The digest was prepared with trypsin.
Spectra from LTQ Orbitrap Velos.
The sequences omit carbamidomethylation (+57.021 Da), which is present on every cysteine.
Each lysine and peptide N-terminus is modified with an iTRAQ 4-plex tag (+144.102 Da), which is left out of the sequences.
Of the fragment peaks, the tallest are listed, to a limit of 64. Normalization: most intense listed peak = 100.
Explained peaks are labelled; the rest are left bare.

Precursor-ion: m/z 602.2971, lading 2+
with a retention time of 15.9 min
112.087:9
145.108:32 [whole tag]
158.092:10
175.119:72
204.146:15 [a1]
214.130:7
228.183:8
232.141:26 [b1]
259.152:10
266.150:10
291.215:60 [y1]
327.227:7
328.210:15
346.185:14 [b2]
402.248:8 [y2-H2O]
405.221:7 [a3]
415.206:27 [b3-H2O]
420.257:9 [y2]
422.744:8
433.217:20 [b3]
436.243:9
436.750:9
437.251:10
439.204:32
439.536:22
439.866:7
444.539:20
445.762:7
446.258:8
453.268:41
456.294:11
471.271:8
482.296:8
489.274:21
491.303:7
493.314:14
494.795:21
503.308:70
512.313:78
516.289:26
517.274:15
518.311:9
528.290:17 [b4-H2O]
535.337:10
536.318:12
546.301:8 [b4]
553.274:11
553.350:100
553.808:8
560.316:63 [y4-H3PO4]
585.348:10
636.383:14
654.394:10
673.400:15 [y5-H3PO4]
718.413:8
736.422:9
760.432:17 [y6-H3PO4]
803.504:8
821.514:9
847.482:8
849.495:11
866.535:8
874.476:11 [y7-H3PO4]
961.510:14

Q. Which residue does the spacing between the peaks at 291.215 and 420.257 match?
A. With a residue mass of 129.043, glutamate (E) matches the gap of 129.042.

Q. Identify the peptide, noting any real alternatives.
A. SNSLAS[+79.9663]EK
Certainty: 0.99
Competing matches: none in contention

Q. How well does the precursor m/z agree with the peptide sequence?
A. Computed m/z 602.2967, giving +0.7 ppm error.

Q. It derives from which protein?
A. TBC1 domain family member 4 (TBC1D4, O60343), residues 595 to 602.

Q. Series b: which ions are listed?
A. b1, b2, b3 and b4.

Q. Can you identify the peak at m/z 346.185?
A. The identity of the m/z 346.185 peak is b2: the first 2 residues (SN), charge 1+.